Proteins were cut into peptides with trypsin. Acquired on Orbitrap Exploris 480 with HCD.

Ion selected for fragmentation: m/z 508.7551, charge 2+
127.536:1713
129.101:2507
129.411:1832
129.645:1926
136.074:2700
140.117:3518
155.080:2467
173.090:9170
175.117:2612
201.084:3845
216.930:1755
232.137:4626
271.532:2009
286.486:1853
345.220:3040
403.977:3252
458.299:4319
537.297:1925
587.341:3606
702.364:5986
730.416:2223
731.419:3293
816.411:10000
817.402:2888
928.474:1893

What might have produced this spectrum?
AENDEILGR [very high]

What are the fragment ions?
mz,ion
173.09,a2
175.12,y1
201.08,b2
232.14,y2
345.22,y3
458.30,y4
587.34,y5
702.36,y6
816.41,y7

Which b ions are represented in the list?
b2.

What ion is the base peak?
m/z 816.411 is labelled y7, which refers to the last 7 residues (NDEILGR), charge 1+.

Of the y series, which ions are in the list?
y1, y2, y3, y4, y5, y6 and y7.

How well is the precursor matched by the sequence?
Calculated m/z: 508.7540; error: +2.2 ppm.